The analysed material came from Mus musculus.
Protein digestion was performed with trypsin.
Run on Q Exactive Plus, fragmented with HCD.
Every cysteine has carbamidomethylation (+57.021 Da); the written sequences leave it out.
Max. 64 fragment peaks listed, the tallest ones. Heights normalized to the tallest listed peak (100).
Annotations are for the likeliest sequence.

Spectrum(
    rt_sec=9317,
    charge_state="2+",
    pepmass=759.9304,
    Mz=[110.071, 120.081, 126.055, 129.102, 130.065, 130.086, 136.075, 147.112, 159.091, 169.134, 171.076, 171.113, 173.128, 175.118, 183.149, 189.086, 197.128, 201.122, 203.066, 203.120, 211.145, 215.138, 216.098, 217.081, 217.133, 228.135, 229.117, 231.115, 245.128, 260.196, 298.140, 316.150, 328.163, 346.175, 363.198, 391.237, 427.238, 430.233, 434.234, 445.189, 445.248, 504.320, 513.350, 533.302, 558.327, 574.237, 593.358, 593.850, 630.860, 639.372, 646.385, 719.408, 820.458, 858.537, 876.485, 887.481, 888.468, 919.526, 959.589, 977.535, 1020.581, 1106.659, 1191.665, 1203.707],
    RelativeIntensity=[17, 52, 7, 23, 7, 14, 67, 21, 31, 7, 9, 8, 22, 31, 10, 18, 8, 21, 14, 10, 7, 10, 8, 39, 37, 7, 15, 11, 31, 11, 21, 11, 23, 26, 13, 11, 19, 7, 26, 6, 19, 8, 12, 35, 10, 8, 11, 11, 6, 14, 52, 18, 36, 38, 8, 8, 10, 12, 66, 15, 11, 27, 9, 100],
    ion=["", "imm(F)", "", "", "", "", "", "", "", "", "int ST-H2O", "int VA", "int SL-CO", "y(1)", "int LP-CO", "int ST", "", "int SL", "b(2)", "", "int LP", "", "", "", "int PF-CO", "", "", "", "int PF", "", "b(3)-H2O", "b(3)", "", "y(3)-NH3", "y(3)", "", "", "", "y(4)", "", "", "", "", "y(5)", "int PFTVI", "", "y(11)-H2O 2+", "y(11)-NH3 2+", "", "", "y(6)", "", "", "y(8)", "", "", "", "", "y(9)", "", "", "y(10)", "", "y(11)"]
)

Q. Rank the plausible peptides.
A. DSLPFTVILVASTR
ID confidence: 0.99